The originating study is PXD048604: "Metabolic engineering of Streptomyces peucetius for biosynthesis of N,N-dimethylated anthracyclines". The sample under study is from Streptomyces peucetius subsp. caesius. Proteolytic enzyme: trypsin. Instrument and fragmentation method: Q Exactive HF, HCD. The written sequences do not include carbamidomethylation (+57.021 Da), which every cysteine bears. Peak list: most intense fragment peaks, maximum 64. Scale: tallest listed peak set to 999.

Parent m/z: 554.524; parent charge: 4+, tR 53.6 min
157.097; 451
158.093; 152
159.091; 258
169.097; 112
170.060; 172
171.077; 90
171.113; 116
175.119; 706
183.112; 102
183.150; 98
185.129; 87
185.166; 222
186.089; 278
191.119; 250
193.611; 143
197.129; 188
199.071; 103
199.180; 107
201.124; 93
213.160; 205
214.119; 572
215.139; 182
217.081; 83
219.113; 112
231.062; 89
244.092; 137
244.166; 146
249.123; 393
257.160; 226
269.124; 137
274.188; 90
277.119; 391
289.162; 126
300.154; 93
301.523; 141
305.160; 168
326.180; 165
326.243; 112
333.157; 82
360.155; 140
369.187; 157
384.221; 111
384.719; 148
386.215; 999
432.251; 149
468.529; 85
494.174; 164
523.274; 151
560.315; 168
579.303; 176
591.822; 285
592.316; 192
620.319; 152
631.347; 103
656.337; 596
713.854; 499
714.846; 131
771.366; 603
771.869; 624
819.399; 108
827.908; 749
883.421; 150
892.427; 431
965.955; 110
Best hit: VGGAFEIDDEGIRFWHPGGR 99%
Mods: none
Explained intensity: 66%
Precursor neutral mass: 2214.067 Da
Peak identities: 157.097 -> b2, 158.093 -> y1-17, 159.091 -> imm(W), 171.113 -> int. GI, 175.119 -> y1, 186.089 -> int. GGA, 191.119 -> int. AF-28, 193.611 -> y4^2, 214.119 -> b3, 219.113 -> int. AF, 231.062 -> int. DD, 249.123 -> int. FE-28, 277.119 -> int. FE, 289.162 -> y3, 300.154 -> int. EGI, 333.157 -> int. GGAF, 369.187 -> y4-17, 386.215 -> y4, 523.274 -> y5, 591.822 -> y10^2, 656.337 -> y11^2, 713.854 -> y12^2, 771.366 -> y13^2, 771.869 -> y13^2 iso1, 819.399 -> y14-17^2, 827.908 -> y14^2, 883.421 -> y15-18^2, 892.427 -> y15^2